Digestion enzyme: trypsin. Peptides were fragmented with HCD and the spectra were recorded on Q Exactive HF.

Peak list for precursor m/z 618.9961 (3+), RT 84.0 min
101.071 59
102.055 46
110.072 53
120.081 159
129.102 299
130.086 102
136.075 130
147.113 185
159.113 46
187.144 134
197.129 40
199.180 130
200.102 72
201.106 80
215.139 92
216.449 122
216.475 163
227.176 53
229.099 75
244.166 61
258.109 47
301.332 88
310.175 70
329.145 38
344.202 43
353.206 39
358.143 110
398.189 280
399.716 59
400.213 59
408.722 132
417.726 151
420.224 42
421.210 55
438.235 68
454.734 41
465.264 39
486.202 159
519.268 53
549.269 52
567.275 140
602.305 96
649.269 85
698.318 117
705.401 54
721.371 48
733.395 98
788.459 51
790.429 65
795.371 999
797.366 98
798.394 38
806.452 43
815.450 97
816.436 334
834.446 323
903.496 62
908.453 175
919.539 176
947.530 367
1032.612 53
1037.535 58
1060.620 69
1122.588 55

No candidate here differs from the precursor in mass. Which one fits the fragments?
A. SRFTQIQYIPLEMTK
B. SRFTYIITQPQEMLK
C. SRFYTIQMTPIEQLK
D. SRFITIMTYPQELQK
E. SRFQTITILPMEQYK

Choose E, SRFQTITILPMEQYK. Matched b and y ions per candidate: 3 for A, 2 for B, 2 for C, 1 for D and 16 for E.

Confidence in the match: 99%
Peak assignments: 147.113 -> y1, 310.175 -> y2, 438.235 -> y3, 567.275 -> y4, 698.318 -> y5, 795.371 -> y6, 398.189 -> y6²⁺, 908.453 -> y7, 454.734 -> y7²⁺, 1122.588 -> y9, 519.268 -> b4, 733.395 -> b6, 834.446 -> b7, 417.726 -> b7²⁺, 947.530 -> b8, 1060.620 -> b9, 129.102 -> y1-H2O, 130.086 -> y1-NH3, 420.224 -> y3-H2O, 421.210 -> y3-NH3, 549.269 -> y4-H2O, 602.305 -> b5-H2O, 816.436 -> b7-H2O, 408.722 -> b7-H2O²⁺, 465.264 -> b8-H2O²⁺, 705.401 -> a6, 806.452 -> a7, 919.539 -> a8, 187.144 -> internal TI-CO, 197.129 -> internal TI-H2O, 199.180 -> internal IL-CO, 201.106 -> internal PM-CO, 215.139 -> internal TI, 227.176 -> internal IL, 229.099 -> internal PM, 258.109 -> internal EQ, 358.143 -> internal PME, 486.202 -> internal PMEQ, 649.269 -> internal PMEQY, 101.071 -> imm Q, 102.055 -> imm E, 120.081 -> imm F, 136.075 -> imm Y